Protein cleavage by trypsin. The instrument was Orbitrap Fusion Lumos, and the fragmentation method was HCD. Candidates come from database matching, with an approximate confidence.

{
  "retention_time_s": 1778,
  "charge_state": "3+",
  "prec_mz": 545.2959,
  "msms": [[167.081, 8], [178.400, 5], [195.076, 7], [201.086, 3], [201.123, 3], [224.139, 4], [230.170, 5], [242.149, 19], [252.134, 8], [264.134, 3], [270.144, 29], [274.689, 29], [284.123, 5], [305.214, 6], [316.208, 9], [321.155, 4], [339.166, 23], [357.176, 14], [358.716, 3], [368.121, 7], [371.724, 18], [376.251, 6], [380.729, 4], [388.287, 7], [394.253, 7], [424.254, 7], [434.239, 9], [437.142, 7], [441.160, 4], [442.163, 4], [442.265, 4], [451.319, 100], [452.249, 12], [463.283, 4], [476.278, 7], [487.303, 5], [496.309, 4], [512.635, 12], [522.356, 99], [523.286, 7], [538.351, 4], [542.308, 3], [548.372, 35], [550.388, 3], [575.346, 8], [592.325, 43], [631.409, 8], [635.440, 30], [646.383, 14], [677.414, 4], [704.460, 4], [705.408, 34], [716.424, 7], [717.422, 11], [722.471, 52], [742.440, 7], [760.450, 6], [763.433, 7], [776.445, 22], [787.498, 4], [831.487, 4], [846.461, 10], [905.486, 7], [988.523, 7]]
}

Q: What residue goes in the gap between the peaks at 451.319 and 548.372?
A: Spacing 97.053 -> proline (P), residue mass 97.053.

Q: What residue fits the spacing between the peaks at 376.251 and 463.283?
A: Observed 87.032, residue mass 87.032, matched to serine (S).

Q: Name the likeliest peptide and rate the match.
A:
1. (+304.21)-ASELAET(+79.97)PK(+304.21) [almost certain, 99%]

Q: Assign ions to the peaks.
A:
y_1: 451.319
y_2: 548.372
y_2^2+: 274.689
b_1: 376.251
b_2: 463.283
b_3: 592.325
b_4: 705.408
b_5: 776.445
b_6: 905.486
y_3-H3PO4: 631.409
y_3-H3PO4^2+: 316.208
y_4-H3PO4: 760.450
y_4-H3PO4^2+: 380.729
y_5-H3PO4: 831.487
b_7-H3PO4: 988.523
a_4: 677.414
precursor-H3PO4^3+: 512.635
whole tag: 305.214

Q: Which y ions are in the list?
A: y1 and y2.

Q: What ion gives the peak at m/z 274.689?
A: m/z 274.689 is identified as y_2^2+, representing the last 2 residues (PK), charge 2+.

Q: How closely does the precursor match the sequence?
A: The theoretical m/z is 545.2946, which gives an error of +2.3 ppm.